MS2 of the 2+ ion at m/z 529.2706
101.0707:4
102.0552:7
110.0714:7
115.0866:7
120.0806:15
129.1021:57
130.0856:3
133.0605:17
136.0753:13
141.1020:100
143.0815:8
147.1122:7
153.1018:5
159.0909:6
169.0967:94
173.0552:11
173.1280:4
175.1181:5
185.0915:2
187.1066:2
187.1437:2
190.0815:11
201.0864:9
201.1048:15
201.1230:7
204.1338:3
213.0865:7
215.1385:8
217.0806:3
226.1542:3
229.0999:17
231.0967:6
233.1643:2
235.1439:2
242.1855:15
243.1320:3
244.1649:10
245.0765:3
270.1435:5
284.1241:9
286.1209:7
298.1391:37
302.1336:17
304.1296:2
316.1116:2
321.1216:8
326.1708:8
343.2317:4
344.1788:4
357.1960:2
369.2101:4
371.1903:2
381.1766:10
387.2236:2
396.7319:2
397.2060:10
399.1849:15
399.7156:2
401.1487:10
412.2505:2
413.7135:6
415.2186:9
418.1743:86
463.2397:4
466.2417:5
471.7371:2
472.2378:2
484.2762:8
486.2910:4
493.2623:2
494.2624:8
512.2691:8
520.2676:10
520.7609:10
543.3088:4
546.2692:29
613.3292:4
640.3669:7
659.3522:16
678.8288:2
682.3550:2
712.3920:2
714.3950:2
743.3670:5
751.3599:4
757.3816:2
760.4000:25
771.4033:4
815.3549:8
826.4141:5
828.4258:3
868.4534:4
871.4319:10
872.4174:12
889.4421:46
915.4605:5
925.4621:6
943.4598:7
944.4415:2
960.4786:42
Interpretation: PAETLKPMGN
Probability: 99%
PTMs: none; Molecular formula: C45H76N12O15S; Calculated mass: 1056.5274 Da; Share of listed intensity explained: 75%; Cleavages seen: 9 of 9; Protein match: Myosin light chain kinase, smooth muscle (MYLK, Q15746); Species: Homo sapiens; Precursor neutral mass: 1056.527 Da; Order not fixed by the main ion series: none
Identified fragments: [(133.0605, "y1"), (190.0815, "y2"), (321.1216, "y3"), (418.1743, "y4"), (546.2692, "y5"), (659.3522, "y6"), (760.4000, "y7"), (889.4421, "y8"), (960.4786, "y9"), (169.0967, "b2"), (298.1391, "b3"), (399.1849, "b4"), (512.2691, "b5"), (640.3669, "b6"), (369.2101, "b7(2+)"), (868.4534, "b8"), (463.2397, "b9(2+)"), (173.0552, "y2-17"), (401.1487, "y4-17"), (743.3670, "y7-17"), (871.4319, "y8-18"), (872.4174, "y8-17"), (943.4598, "y9-17"), (471.7371, "y9-18(2+)"), (381.1766, "b4-18"), (494.2624, "b5-18"), (141.1020, "a2"), (270.1435, "a3"), (371.1903, "a4"), (484.2762, "a5"), (520.2676, "precursor-18(2+)"), (520.7609, "precursor-17(2+)"), (187.1437, "TL-28 internal"), (201.0864, "AE internal"), (201.1048, "PM-28 internal"), (213.0865, "ET-18 internal"), (215.1385, "TL internal"), (226.1542, "KP internal"), (229.0999, "PM internal"), (231.0967, "ET internal"), (242.1855, "LK internal"), (284.1241, "AET-18 internal"), (286.1209, "PMG internal"), (302.1336, "AET internal"), (326.1708, "ETL-18 internal"), (343.2317, "TLK internal"), (344.1788, "ETL internal"), (357.1960, "KPM internal"), (415.2186, "AETL internal"), (102.0552, "E immonium")]

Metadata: The sample is from Homo sapiens. Conditions of this sample: fraction: 02. Fragmentation mode: HCD.